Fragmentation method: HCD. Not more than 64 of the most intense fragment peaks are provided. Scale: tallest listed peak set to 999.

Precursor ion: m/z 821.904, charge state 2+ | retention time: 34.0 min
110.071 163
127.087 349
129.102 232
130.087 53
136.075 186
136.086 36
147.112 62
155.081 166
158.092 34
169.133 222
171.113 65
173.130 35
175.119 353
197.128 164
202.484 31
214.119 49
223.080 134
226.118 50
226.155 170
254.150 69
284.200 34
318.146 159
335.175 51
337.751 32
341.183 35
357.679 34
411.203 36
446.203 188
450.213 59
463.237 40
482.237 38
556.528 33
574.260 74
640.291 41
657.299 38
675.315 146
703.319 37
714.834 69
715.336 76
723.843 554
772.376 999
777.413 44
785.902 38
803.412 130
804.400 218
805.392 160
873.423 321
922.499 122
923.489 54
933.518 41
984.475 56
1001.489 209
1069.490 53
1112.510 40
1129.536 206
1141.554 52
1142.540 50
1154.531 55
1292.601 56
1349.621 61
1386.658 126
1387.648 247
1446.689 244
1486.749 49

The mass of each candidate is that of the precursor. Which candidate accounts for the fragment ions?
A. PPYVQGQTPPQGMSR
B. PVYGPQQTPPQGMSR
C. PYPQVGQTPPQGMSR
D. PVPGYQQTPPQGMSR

D, PVPGYQQTPPQGMSR. Matches (b and y ions) = 6 for A, 10 for B, 6 for C and 12 for D.

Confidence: high, 99%
Identified fragments: 127.087 internal PG-28, 136.075 immonium Y, 155.081 internal PG, 158.092 y1-17, 169.133 a2, 175.119 y1, 197.128 b2, 226.118 internal PQ, 254.150 internal VPG, 318.146 internal PGY, 446.203 internal PGYQ, 450.213 y4, 574.260 internal PGYQQ, 675.315 y6, 714.834 y13-18(2+), 715.336 y13-17(2+), 723.843 y13(2+), 772.376 y7, 873.423 y8, 1001.489 y9, 1112.510 y10-17, 1129.536 y10, 1292.601 y11, 1349.621 y12, 1446.689 y13